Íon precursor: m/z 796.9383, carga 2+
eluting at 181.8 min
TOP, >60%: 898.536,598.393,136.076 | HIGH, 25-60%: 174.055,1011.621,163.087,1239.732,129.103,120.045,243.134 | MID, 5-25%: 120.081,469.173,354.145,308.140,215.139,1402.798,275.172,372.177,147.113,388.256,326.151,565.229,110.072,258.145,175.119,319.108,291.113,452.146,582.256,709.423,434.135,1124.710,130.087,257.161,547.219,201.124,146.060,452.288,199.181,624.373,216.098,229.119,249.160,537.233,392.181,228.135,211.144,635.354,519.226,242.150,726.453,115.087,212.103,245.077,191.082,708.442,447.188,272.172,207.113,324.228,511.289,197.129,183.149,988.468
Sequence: W[+3.9949]YDLITAQPLIQK [probable]
Mods: oxidation to kynurenine on W1
Molecular formula: C75H117N17O21
Calculated monoisotopic mass: 1591.8610 Da
Precursor error: +0.7 ppm
Backbone bonds with an ion: 10 of 12
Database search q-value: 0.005
Protein match: Bifunctional glutamate/proline--tRNA ligase (GluProRS, P28668)
Protein positions: 146-158
Taxon: Drosophila melanogaster
Observed mass: 1591.862 Da
Residues whose order the peaks leave open: T6-A7, P9-L10
Annotation:
- y(1)-H2O, 129.103
- y(1)-NH3, 130.087
- Y immonium, 136.076
- y(1), 147.113
- a(1), 163.087
- internal PL-CO, 183.149
- internal IT-H2O, 197.129
- internal DL-CO, 201.124
- internal PL, 211.144
- internal IT, 215.139
- internal DL, 229.119
- internal IQ, 242.150
- y(2)-H2O, 257.161
- y(2)-NH3, 258.145
- y(2), 275.172
- internal PLI, 324.228
- a(2), 326.151
- b(2), 354.145
- y(3), 388.256
- internal YDL, 392.181
- internal QPLI, 452.288
- b(3), 469.173
- b(4), 582.256
- y(5), 598.393
- y(6)-NH3, 709.423
- y(6), 726.453
- y(8), 898.536
- y(9), 1011.621
- y(10), 1124.710
- y(11), 1239.732
- y(12), 1402.798

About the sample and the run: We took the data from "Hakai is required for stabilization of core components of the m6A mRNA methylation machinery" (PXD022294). The sample material stems from Drosophila melanogaster. Sample conditions: strain: S2R+; material: cells; genotype: control knockdown (lacZ dsRNA). Enzymatic digestion was performed using trypsin. The instrument in this experiment was Q Exactive Plus; ions were fragmented by HCD.